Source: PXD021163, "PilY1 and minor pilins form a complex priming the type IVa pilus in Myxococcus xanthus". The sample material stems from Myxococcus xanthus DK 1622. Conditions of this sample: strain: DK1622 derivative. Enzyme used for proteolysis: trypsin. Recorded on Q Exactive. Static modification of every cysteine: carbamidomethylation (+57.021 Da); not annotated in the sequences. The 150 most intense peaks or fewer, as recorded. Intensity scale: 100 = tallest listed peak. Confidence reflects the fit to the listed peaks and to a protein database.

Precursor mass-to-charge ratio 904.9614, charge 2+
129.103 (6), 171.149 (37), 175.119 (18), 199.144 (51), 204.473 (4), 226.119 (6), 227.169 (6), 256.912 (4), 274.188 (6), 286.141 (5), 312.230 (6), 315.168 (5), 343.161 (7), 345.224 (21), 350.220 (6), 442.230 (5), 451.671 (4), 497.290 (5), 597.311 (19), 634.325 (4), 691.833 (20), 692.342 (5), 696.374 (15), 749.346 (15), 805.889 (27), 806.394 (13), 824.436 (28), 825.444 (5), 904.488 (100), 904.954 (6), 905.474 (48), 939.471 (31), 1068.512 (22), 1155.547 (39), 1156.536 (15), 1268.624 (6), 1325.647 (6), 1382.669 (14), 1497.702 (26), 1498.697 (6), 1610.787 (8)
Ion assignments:
| m/z | ion |
|---|---|
| 175.119 | y1 |
| 274.188 | y2 |
| 345.224 | y3 |
| 597.311 | y5 |
| 696.374 | y6 |
| 824.436 | y7 |
| 939.471 | y8 |
| 1068.512 | y9 |
| 1155.547 | y10 |
| 1268.624 | y11 |
| 1325.647 | y12 |
| 1382.669 | y13 |
| 691.833 | y13(2+) |
| 1497.702 | y14 |
| 749.346 | y14(2+) |
| 1610.787 | y15 |
| 805.889 | y15(2+) |
| 199.144 | b2 |
| 312.230 | b3 |
| 171.149 | a2 |
| 286.141 | int. LDG |
| 315.168 | int. GGLS |
| 343.161 | int. DQV |
| 806.394 | y15(2+) isotope |
| 825.444 | y7 isotope |
| 1498.697 | y14 isotope |
Interpretation: VVLDGGLSEDQVHDAVR
Posterior probability: 99%
Mods: none
Formula: C76H125N23O28
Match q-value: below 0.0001
Protein match: Alkyl hydroperoxide reductase AhpD (ahpD, Q1DC08)
Residues: 144-160
Species: Myxococcus xanthus
Neutral mass: 1807.908 Da
Order taken from the database: H13-D14